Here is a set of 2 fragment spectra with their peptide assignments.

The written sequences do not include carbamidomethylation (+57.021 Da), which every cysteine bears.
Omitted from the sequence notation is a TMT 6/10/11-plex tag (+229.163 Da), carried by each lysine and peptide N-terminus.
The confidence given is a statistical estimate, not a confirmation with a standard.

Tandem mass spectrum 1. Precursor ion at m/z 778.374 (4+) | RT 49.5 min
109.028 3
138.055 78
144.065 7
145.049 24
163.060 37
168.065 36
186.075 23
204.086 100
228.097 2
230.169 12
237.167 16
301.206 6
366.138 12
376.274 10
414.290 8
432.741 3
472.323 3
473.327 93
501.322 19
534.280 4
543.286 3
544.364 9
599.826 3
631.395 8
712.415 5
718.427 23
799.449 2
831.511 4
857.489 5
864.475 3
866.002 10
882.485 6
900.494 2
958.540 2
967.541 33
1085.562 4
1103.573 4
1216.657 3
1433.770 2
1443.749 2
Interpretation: ALSPN(HexNAc2Hex6)STISSAPK picked at isotope +1 - 0.90
Bond coverage: 11 of 12; Observed mass: 3109.467 Da (M+1 peak)
Marked peaks:
109.028 3 unassigned
138.055 78 HexNAc fragment oxonium
144.065 7 HexNAc fragment oxonium
145.049 24 unassigned
163.060 37 unassigned
168.065 36 HexNAc-2H2O oxonium
186.075 23 HexNAc-H2O oxonium
204.086 100 HexNAc oxonium
228.097 2 unassigned
230.169 12 whole tag
237.167 16 y2²⁺
301.206 6 b1
366.138 12 HexHexNAc oxonium
376.274 10 y1
414.290 8 b2
432.741 3 unassigned
472.323 3 unassigned
473.327 93 y2
501.322 19 b3
534.280 4 unassigned
543.286 3 unassigned
544.364 9 y3
599.826 3 unassigned
631.395 8 y4
712.415 5 b5
718.427 23 y5
799.449 2 b6
831.511 4 y6
857.489 5 unassigned
864.475 3 unassigned
866.002 10 Y0²⁺
882.485 6 b7-H2O
900.494 2 b7
958.540 2 unassigned
967.541 33 Y1²⁺
1085.562 4 unassigned
1103.573 4 unassigned
1216.657 3 unassigned
1433.770 2 unassigned
1443.749 2 unassigned

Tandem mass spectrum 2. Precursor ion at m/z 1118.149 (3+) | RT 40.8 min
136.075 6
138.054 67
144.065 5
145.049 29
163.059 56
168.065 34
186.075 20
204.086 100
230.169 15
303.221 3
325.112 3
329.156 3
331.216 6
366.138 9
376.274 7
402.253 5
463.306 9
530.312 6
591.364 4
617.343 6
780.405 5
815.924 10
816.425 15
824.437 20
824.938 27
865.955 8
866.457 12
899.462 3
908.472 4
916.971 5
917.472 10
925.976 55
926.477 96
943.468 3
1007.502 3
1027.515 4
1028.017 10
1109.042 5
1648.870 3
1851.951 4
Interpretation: TAQSYYNQSK with an N-glycan of about 1703 Da, composition not settled, taking the precursor as the M+2 isotope peak - 0.90
Observed mass: 3351.425 Da
Marked peaks:
136.075 6 Imm-Y
138.054 67 HexNAc fragment oxonium
144.065 5 HexNAc fragment oxonium
145.049 29 unassigned
163.059 56 unassigned
168.065 34 HexNAc-2H2O oxonium
186.075 20 HexNAc-H2O oxonium
204.086 100 HexNAc oxonium
230.169 15 whole tag
303.221 3 a1
325.112 3 unassigned
329.156 3 unassigned
331.216 6 b1
366.138 9 HexHexNAc oxonium
376.274 7 y1
402.253 5 b2
463.306 9 y2
530.312 6 b3
591.364 4 y3
617.343 6 b4
780.405 5 b5
815.924 10 unassigned
816.425 15 unassigned
824.437 20 Y0²⁺
824.938 27 Y0²⁺ iso1
865.955 8 unassigned
866.457 12 unassigned
899.462 3 unassigned
908.472 4 unassigned
916.971 5 unassigned
917.472 10 unassigned
925.976 55 Y1²⁺
926.477 96 Y1²⁺ iso1
943.468 3 b6
1007.502 3 unassigned
1027.515 4 Y2²⁺
1028.017 10 Y2²⁺ iso1
1109.042 5 unassigned
1648.870 3 unassigned
1851.951 4 unassigned

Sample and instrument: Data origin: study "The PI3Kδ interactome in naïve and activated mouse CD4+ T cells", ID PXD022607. Material from Mus musculus was analysed. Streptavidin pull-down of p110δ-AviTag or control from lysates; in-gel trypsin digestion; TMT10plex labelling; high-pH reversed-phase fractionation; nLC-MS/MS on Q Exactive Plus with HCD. Recorded for this sample: material: CD4+ T cell blasts; extract: streptavidin affinity purification; mixed: p110δ-AviTag vs control pull-down, unstimulated vs TCR-stimulated. enzyme=trypsin. How were the spectra acquired? On Q Exactive Plus, using HCD.